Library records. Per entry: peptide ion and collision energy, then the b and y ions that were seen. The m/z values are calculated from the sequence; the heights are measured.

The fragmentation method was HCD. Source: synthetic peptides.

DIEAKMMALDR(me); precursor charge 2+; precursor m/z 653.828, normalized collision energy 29
(189.135,21.0) (y1)
(229.118,33.0) (b2)
(304.162,3.0) (y2)
(358.161,40.0) (b3)
(417.246,8.0) (y3)
(429.198,18.0) (b4)
(439.733,16.0) (y7²⁺)
(475.252,35.0) (y8²⁺)
(488.283,20.0) (y4)
(539.773,44.0) (y9²⁺)
(557.293,5.0) (b5)
(596.315,26.0) (y10²⁺)
(619.323,46.0) (y5)
(688.333,14.0) (b6)
(750.364,100.0) (y6)
(819.374,2.0) (b7)
(878.459,46.0) (y7)
(890.411,5.0) (b8)
(949.496,39.0) (y8)
(1003.495,2.0) (b9)
(1078.538,28.0) (y9)
(1118.522,8.0) (b10)

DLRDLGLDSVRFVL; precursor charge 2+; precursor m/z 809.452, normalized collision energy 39
(132.102,12.0) (y1)
(229.118,22.0) (b2)
(231.170,6.0) (y2)
(385.219,17.0) (b3)
(500.246,19.0) (b4)
(534.340,10.0) (y4)
(613.330,5.0) (b5)
(620.836,23.0) (b11²⁺)
(633.408,5.0) (y5)
(670.352,6.0) (b6)
(694.370,6.0) (b12²⁺)
(695.396,40.0) (y12²⁺)
(720.440,60.0) (y6)
(751.938,100.0) (y13²⁺)
(783.436,37.0) (b7)
(835.467,18.0) (y7)
(898.463,46.0) (b8)
(948.551,6.0) (y8)
(985.495,17.0) (b9)
(1005.573,30.0) (y9)
(1084.563,6.0) (b10)
(1118.657,22.0) (y10)
(1233.684,25.0) (y11)

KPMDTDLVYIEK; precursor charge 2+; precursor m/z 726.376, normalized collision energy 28
(147.113,36.0) (y1)
(226.155,26.0) (b2)
(276.155,55.0) (y2)
(357.195,9.0) (b3)
(389.239,28.0) (y3)
(450.728,3.0) (b8²⁺)
(472.222,16.0) (b4)
(532.260,9.0) (b9²⁺)
(552.303,35.0) (y4)
(573.270,3.0) (b5)
(588.802,3.0) (b10²⁺)
(651.371,8.0) (y5)
(653.323,6.0) (b11²⁺)
(662.329,100.0) (y11²⁺)
(688.297,14.0) (b6)
(764.455,17.0) (y6)
(801.381,11.0) (b7)
(879.482,6.0) (y7)
(900.450,38.0) (b8)
(980.530,15.0) (y8)
(1063.513,36.0) (b9)
(1095.557,21.0) (y9)
(1176.597,25.0) (b10)
(1226.597,27.0) (y10)
(1305.640,18.0) (b11)
(1323.650,51.0) (y11)